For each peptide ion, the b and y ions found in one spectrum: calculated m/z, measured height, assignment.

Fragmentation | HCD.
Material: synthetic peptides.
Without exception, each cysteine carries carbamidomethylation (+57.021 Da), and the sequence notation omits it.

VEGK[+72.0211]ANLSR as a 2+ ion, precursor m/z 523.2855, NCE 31
	175.119   133 (y1+)
	229.118   367 (b2+)
	262.151   143 (y2+)
	286.140   39 (b3+)
	375.235   84 (y3+)
	380.719   52 (y6++)
	409.230   91 (y7++)
	473.751   31 (y8++)
	486.256   31 (b4+)
	489.278   175 (y4+)
	557.293   15 (b5+)
	560.315   532 (y5+)
	671.336   6 (b6+)
	760.431   93 (y6+)
	784.420   5 (b7+)
	817.453   999 (y7+)
	871.452   7 (b8+)
	946.495   196 (y8+)

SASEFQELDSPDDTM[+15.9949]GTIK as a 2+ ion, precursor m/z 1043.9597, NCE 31
	147.113   115 (y1+)
	159.076   260 (b2+)
	246.108   44 (b3+)
	361.245   96 (y3+)
	375.151   411 (b4+)
	418.266   165 (y4+)
	497.232   162 (y9++)
	522.219   482 (b5+)
	650.278   173 (b6+)
	666.349   354 (y6+)
	719.324   17 (y13++)
	779.321   524 (b7+)
	781.376   42 (y7+)
	892.405   279 (b8+)
	896.403   246 (y8+)
	993.456   644 (y9+)
	1000.444   363 (y18++)
	1007.432   72 (b9+)
	1080.488   937 (y10+)
	1094.464   90 (b10+)
	1195.515   999 (y11+)
	1308.599   495 (y12+)
	1421.570   83 (b13+)
	1437.641   240 (y13+)
	1565.700   68 (y14+)
	1712.768   162 (y15+)

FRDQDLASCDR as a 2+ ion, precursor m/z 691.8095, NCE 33
	175.119   809 (y1+)
	290.146   67 (y2+)
	304.177   171 (b2+)
	331.648   8 (b5++)
	388.190   14 (b6++)
	419.204   306 (b3+)
	423.709   12 (b7++)
	450.177   68 (y3+)
	467.225   15 (b8++)
	537.209   178 (y4+)
	547.262   44 (b4+)
	604.754   10 (b10++)
	608.246   281 (y5+)
	618.275   52 (y10++)
	662.289   944 (b5+)
	721.330   999 (y6+)
	775.373   178 (b6+)
	836.357   231 (y7+)
	846.410   278 (b7+)
	933.442   139 (b8+)
	964.415   294 (y8+)
	1079.442   581 (y9+)
	1093.473   57 (b9+)
	1208.500   675 (b10+)

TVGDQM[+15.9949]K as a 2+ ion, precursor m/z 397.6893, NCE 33
	147.113   900 (y1+)
	201.123   999 (b2+)
	258.145   470 (b3+)
	347.165   826 (y6++)
	422.207   410 (y3+)

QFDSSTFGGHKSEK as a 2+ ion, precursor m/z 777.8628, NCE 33
	147.113   518 (y1+)
	276.134   733 (b2+)
	276.155   81 (y2+)
	363.187   999 (y3+)
	391.161   317 (b3+)
	478.193   65 (b4+)
	628.341   60 (y5+)
	813.341   42 (b7+)

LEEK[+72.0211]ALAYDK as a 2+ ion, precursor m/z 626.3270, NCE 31
	147.113   351 (y1+)
	243.134   999 (b2+)
	262.140   464 (y2+)
	305.166   20 (y5++)
	372.177   105 (b3+)
	425.203   503 (y3+)
	440.742   72 (y7++)
	495.761   17 (b8++)
	496.240   850 (y4+)
	505.264   50 (y8++)
	569.785   21 (y9++)
	572.293   104 (b4+)
	609.324   510 (y5+)
	643.330   77 (b5+)
	680.361   832 (y6+)
	756.414   18 (b6+)
	827.451   20 (b7+)
	880.477   345 (y7+)
	990.514   29 (b8+)
	1009.520   669 (y8+)
	1138.563   227 (y9+)

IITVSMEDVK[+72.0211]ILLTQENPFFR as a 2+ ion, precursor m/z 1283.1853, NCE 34
	175.119   313 (y1+)
	227.175   500 (b2+)
	328.223   243 (b3+)
	427.292   292 (b4+)
	514.324   412 (b5+)
	1038.500   470 (y8+)
	1151.584   999 (y9+)
	1264.668   502 (y10+)
	1377.753   177 (y11+)

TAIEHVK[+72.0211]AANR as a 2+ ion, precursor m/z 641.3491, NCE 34
	173.092   425 (b2+)
	175.119   268 (y1+)
	286.176   222 (b3+)
	289.162   59 (y2+)
	360.199   133 (y3+)
	415.219   76 (b4+)
	431.236   349 (y4+)
	434.243   733 (y7++)
	498.765   224 (y8++)
	552.278   251 (b5+)
	555.307   317 (y9++)
	590.825   181 (y10++)
	631.352   990 (y5+)
	651.346   196 (b6+)
	730.421   999 (y6+)
	851.462   104 (b7+)
	867.480   883 (y7+)
	922.499   57 (b8+)
	996.522   772 (y8+)
	1109.606   226 (y9+)

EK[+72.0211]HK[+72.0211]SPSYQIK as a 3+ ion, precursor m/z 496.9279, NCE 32
	147.113   517 (y1+)
	260.197   302 (y2+)
	276.163   60 (y4++)
	330.166   43 (b2+)
	334.174   51 (b4++)
	368.205   685 (y6++)
	377.690   74 (b5++)
	388.255   86 (y3+)
	426.217   101 (b6++)
	467.225   281 (b3+)
	469.733   20 (b7++)
	511.779   16 (y8++)
	551.264   74 (b8++)
	551.319   540 (y4+)
	580.309   55 (y9++)
	615.293   10 (b9++)
	638.351   637 (y5+)
	667.341   130 (b4+)
	671.836   29 (b10++)
	680.367   56 (y10++)
	735.404   999 (y6+)
	754.373   138 (b5+)
	822.436   116 (y7+)
	851.426   14 (b6+)
	1022.552   18 (y8+)
	1101.521   14 (b8+)
	1229.580   15 (b9+)

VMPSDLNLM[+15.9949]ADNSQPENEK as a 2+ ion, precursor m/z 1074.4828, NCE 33
	147.113   65 (y1+)
	390.198   189 (y3+)
	616.294   999 (y5+)
	831.384   130 (y7+)
	945.427   121 (y8+)
	1060.454   85 (y9+)
	1131.491   191 (y10+)
	1278.527   123 (y11+)
	1618.738   76 (y14+)